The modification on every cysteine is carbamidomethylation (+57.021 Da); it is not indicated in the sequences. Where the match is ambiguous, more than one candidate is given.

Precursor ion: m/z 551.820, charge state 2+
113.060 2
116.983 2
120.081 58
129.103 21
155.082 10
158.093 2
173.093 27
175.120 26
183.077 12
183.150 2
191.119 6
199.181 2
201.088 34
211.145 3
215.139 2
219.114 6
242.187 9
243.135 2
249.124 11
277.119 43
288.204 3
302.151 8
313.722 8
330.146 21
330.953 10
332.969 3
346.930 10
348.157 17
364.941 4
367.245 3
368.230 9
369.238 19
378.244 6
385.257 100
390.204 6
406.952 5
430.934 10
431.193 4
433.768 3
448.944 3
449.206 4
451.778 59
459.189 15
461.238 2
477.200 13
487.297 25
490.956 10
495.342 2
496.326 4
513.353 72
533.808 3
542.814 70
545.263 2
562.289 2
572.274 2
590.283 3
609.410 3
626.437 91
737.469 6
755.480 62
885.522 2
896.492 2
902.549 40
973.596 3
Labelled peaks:
175.120,y1
288.204,y2
385.257,y3
513.353,y4
626.437,y5
313.722,y5^2
755.480,y6
378.244,y6^2
902.549,y7
451.778,y7^2
487.297,y8^2
201.088,b2
348.157,b3
477.200,b4
590.283,b5
158.093,y1-NH3
367.245,y3-H2O
368.230,y3-NH3
495.342,y4-H2O
496.326,y4-NH3
609.410,y5-NH3
737.469,y6-H2O
369.238,y6-H2O^2
885.522,y7-NH3
183.077,b2-H2O
330.146,b3-H2O
459.189,b4-H2O
572.274,b5-H2O
173.093,a2
449.206,a4
562.289,a5
542.814,precursor-H2O^2
183.150,PL-CO internal
191.119,AF-CO internal
211.145,PL internal
215.139,EL-CO internal
219.114,AF internal
242.187,LK internal
243.135,EL internal
249.124,FE-CO internal
277.119,FE internal
390.204,FEL internal
461.238,AFEL internal
120.081,imm F
What it could be:
* Q(+0.98)AFELKPLR	very strong
Modifications: deamidation on Q1
Calculated mass: 1101.6182 Da
Intensity explained: 89%
Cleavages seen: 8 of 8
Species: Homo sapiens
Neutral mass: 1101.625 Da
Residues whose order the peaks leave open: none

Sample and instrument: The sample is from Homo sapiens. Peptides were fragmented with HCD.